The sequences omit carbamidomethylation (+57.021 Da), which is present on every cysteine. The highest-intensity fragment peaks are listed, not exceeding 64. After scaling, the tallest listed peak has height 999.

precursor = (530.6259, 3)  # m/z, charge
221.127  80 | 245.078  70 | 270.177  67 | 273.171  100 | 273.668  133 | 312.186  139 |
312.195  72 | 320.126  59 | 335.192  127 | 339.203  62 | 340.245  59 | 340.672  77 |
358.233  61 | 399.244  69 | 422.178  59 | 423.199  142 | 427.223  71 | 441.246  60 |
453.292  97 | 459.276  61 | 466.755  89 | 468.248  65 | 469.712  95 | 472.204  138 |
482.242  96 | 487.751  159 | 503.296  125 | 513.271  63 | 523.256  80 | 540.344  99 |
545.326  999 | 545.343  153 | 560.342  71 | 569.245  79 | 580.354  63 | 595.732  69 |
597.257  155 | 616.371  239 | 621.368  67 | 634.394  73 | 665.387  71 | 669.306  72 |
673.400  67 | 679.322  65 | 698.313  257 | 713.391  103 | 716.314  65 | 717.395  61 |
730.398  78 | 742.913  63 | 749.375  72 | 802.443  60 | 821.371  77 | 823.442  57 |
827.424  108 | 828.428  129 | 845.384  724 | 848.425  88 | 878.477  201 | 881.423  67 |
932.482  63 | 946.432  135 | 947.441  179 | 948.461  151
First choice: DENLKINFAPLTSK
Confidence in the match: 99%
Modifications: none
Elemental formula: C71H116N18O23
Explained intensity: 30%
Bonds covered: 7 of 13
Neutral mass: 1588.856 Da
Residues the ladder does not order: D1-E2, N3-L4, K5-I6, P10-L11, T12-K14
Explained peaks:
335.192 y3
545.326 y5
273.171 y5++
616.371 y6
673.400 y12++
245.078 b2
472.204 b4
713.391 b6
827.424 b7
487.751 b8++
312.195 internal PLT
503.296 internal KINF

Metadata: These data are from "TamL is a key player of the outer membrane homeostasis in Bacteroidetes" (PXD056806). Material from Flavobacterium johnsoniae was analysed. Experimental condition: medium: CYE medium. Digestion protease: trypsin. MS/MS acquired on timsTOF Pro.